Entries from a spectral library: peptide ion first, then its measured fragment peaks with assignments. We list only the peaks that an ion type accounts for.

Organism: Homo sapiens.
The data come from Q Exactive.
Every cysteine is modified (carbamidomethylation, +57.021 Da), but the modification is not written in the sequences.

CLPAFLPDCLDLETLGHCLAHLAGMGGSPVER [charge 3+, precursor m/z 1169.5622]
246.126 754 a2
274.121 211 b2
282.179 30 internal LPA
316.165 637 internal PAF
371.176 62 b3
429.248 230 internal LPAF
442.211 99 b4
500.282 66 y4
561.287 77 a5
589.276 189 b5
601.230 51 internal PDCLD
674.367 88 a6
701.360 76 y7
702.366 136 b6
889.417 103 y9
960.456 146 y10
973.469 58 y19-NH3++
981.982 49 y19++
1046.496 34 y20++
1073.544 99 y11
1074.535 57 y11 iso1
1078.529 141 y30+++
1103.047 78 y21++
1160.557 55 y22++
1210.590 100 y12
1281.632 40 y13
1282.620 48 y13 iso1
1297.126 92 y24++
1354.629 32 y25++
1394.156 43 y26-H2O++
1394.657 125 b25-H2O++
1403.154 999 y26++
1451.688 27 b27-H2O++
1459.723 141 y27++
1533.246 111 y28++
1554.751 53 y15
1608.755 60 y30-NH3++
1617.276 282 y30++
1691.812 40 y16
1748.804 81 y17
1962.952 44 y19
2205.043 30 y21
How sure: 0.99

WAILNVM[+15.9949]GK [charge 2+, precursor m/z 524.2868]
84.081 202 immonium K-NH3
86.097 999 immonium L/I
129.102 219 y1-H2O
130.086 102 y1-NH3
147.112 134 y1
159.091 834 immonium W
186.124 43 y2-H2O
204.134 119 y2
230.128 428 a2
258.123 686 b2
287.170 58 y3-CH4SO
351.168 192 y3
371.204 85 b3
450.234 72 y4
500.280 70 y5-CH4SO
515.772 150 p-NH3++
564.278 234 y5
613.364 187 y6-CH4SO
677.363 346 y6
726.450 198 y7-CH4SO
790.447 299 y7
797.483 138 y8-CH4SO
861.481 208 y8
How sure: 0.99